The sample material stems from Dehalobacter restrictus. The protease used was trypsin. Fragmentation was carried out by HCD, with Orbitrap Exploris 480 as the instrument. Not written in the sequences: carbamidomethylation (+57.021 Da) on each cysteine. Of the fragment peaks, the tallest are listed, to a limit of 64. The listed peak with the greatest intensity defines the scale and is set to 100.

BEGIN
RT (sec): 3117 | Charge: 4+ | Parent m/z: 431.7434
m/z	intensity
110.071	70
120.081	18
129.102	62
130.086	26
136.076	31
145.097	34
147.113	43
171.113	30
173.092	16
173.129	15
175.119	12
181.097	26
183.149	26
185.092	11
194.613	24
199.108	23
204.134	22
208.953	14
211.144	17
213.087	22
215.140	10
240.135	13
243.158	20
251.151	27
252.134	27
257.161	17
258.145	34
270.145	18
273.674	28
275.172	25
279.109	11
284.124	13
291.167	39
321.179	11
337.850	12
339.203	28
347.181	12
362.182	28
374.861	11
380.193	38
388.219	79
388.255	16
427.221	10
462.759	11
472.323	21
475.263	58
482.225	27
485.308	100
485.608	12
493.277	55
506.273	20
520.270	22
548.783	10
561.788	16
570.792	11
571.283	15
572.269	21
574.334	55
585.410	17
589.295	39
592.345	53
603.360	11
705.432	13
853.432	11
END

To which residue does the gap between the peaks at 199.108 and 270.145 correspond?
The gap comes to 71.037. The residue that fits is alanine (A), residue mass 71.037.

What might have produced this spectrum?
PTAPDIHLGHTVPLQK, 0.99

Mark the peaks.
  110.071 imm H
  129.102 y1-H2O
  130.086 y1-NH3
  147.113 y1
  171.113 a2
  181.097 b2-H2O
  199.108 b2
  243.158 y4²⁺
  252.134 b3-H2O
  257.161 y2-H2O
  258.145 y2-NH3
  270.145 b3
  275.172 y2
  284.124 APD internal
  339.203 PLQ internal
  347.181 b10³⁺
  388.255 y3
  482.225 b5
  485.308 y4
  485.608 y13³⁺
  520.270 b10²⁺
  561.788 b11-H2O²⁺
  570.792 b11²⁺

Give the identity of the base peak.
m/z 485.308 represents y4, namely the last 4 residues (PLQK), charge 1+.

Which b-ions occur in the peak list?
b2, b3, b5, b10 and b11.